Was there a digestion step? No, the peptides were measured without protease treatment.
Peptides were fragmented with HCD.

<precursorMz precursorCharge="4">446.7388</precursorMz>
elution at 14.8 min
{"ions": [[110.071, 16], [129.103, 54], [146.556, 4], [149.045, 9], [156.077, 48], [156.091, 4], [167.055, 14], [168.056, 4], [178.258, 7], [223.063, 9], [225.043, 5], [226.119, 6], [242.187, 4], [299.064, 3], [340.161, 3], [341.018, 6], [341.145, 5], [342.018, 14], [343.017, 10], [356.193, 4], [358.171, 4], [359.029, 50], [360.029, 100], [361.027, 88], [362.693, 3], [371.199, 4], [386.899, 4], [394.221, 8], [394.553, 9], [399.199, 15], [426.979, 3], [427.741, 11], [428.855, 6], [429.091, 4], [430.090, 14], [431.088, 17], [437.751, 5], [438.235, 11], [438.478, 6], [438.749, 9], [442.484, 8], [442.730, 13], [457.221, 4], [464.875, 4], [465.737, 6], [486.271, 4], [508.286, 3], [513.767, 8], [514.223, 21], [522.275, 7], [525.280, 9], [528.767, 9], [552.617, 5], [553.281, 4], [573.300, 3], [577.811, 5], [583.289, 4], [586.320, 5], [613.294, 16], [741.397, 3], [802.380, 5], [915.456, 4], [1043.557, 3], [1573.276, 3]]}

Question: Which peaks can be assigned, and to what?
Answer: 156.08 y_1+ | 399.20 y_4+ | 514.22 y_5+ | 613.29 y_6+ | 741.40 y_7+ | 371.20 y_7++ | 427.74 y_8++ | 528.77 y_10++ | 552.62 y_15+++ | 358.17 b_3+ | 486.27 b_4+ | 465.74 b_8++ | 1043.56 b_9+ | 522.28 b_9++ | 586.32 b_10++ | 226.12 b_2-NH3+ | 340.16 b_3-H2O+ | 341.15 b_3-NH3+ | 583.29 b_5-NH3+ | 356.19 b_6-NH3++ | 457.22 b_8-NH3++ | 513.77 b_9-NH3++ | 577.81 b_10-NH3++ | 442.48 parent-NH3++++ | 110.07 immonium H | 442.73 parent-NH3++++ isotope

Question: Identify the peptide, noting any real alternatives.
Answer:
1. KNDKNKSDLKVDSGVH 0.99

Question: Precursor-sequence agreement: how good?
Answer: The computed m/z is 446.7379; the error is therefore +2.1 ppm.